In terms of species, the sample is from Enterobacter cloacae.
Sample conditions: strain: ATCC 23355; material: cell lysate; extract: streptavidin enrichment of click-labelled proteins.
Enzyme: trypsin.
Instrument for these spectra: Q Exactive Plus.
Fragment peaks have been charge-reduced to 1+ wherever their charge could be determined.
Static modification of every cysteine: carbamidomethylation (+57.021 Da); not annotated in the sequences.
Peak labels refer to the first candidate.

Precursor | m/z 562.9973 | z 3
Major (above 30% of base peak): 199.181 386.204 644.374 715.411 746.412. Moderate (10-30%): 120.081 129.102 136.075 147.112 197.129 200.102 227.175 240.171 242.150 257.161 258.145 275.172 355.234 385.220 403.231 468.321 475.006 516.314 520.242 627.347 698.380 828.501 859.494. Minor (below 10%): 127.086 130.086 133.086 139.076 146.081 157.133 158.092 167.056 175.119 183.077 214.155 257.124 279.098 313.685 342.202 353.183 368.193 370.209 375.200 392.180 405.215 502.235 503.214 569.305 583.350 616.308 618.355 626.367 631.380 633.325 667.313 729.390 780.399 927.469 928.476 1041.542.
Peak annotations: 715.411 [y6]; 746.412 [b6]; 644.374 [y5]; 199.181 [a2]; 386.204 [y3-NH3]; 516.314 [y4]; 355.234 [b3]; 828.501 [y7]; 859.494 [b7]; 627.347 [y5-NH3]; 520.242 [internal-QLYD]; 275.172 [y2]; 698.380 [y6-NH3]; 227.175 [b2]; 129.102 [y1-H2O]; 242.150 [internal-IQ]; 136.075 [imm Y]; 200.102 [internal-AQ]; 468.321 [b4]; 403.231 [y3]; 258.145 [y2-NH3]; 147.112 [y1]; 257.161 [y2-H2O]; 385.220 [y3-H2O]; 392.180 [internal-LYD]; 279.098 [internal-YD]; 130.086 [y1-NH3]; 370.209 [internal-QIQ]; 214.155 [internal-IQ-CO]; 729.390 [b6-NH3]; 405.215 [internal-QLY]; 342.202 [internal-DLL]; 631.380 [b5]; 257.124 [internal-QQ]
Assignment: LIQLYDLLAQIQQK (almost certain, 99%)
Mods: none
Calculated mass: 1685.9716 Da
Error: -0.9 ppm
Matched intensity: 74%
Precursor neutral mass: 1685.970 Da
Residues the ladder does not order: none